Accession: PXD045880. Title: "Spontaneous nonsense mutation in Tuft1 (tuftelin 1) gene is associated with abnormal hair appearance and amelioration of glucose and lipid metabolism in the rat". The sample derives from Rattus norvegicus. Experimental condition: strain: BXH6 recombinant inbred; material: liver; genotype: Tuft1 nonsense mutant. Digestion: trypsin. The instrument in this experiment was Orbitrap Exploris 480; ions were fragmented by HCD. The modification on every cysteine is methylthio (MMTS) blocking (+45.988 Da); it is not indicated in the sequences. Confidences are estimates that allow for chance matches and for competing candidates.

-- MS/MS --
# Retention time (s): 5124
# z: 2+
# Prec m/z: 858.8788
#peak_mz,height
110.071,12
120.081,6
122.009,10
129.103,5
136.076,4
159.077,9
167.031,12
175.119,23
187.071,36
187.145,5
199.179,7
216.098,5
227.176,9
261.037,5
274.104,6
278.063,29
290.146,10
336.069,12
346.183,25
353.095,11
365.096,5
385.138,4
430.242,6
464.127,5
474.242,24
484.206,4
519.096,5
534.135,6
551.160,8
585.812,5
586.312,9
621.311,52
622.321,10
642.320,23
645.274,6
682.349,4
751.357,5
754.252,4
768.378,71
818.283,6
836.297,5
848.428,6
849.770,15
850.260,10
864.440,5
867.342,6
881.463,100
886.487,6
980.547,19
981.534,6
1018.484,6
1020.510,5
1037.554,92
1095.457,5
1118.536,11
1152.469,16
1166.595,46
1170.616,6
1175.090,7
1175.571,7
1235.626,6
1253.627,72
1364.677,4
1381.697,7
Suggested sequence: GECQSEGVLFFQGNR [99%]
Molecular formula: C72H109N21O24S2
Precursor error: +2.0 ppm
Source protein: Hemopexin (Hpx, P20059)
Precursor neutral mass: 1715.743 Da
Order not fixed by the main ion series: G1-E2, G7-V8, G13-N14
Peak identities:
y1	175.12
y3	346.18
y4	474.24
y5	621.31
y6	768.38
y7	881.46
y9	1037.55
y10	1166.60
y11	1253.63
y12	1381.70
b2	187.07
b3	336.07
b4	464.13
b5	551.16
b8	836.30
y6-17	751.36
y7-17	864.44
y11-18	1235.63
b5-17	534.14
b8-18	818.28
a2	159.08
internal-QS	216.10
internal-SEG	274.10
internal-CQ	278.06
internal-CQS	365.10
imm F	120.08